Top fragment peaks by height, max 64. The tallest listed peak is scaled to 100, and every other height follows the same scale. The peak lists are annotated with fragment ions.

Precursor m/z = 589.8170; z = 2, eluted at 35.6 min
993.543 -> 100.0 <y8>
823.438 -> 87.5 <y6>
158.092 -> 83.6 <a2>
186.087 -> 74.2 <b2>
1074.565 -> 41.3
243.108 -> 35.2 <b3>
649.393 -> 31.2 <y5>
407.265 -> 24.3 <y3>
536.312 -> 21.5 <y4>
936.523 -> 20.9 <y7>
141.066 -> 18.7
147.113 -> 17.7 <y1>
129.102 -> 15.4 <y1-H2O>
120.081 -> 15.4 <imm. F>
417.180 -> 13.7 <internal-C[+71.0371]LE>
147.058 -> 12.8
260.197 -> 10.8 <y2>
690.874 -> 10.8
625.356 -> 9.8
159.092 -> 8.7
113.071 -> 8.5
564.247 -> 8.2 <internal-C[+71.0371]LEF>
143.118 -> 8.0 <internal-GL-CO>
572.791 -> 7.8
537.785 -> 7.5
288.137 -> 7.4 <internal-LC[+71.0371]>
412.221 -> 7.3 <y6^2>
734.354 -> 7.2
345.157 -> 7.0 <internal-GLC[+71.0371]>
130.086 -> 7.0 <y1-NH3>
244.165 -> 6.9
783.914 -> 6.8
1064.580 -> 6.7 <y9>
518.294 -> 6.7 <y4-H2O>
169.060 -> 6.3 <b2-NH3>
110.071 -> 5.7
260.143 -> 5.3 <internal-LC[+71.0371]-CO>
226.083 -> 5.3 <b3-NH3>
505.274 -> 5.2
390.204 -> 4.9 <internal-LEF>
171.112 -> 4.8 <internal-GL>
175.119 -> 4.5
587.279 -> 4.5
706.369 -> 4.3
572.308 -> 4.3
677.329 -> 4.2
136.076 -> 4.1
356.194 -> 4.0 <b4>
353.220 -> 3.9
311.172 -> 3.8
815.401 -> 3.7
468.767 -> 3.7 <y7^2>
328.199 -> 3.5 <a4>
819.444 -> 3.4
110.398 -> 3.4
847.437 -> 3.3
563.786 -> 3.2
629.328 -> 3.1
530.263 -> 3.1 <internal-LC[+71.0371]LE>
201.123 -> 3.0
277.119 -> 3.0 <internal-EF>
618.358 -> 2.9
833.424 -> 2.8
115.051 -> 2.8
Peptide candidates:
#1 NAGLC[+71.0371]LEFLK 0.90
Mods: propionamide on C5
Molecular formula: C53H87N13O15S
Theoretical neutral mass: 1177.6165 Da
Matched intensity: 75%
Backbone bonds with an ion: 9 of 9
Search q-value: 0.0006
Protein's organism: Akkermansia muciniphila

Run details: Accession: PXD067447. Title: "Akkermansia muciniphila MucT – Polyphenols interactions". The sample originates from Akkermansia muciniphila ATCC BAA-835. The digestion used trypsin. Instrument: Orbitrap Exploris 480; fragmentation: HCD.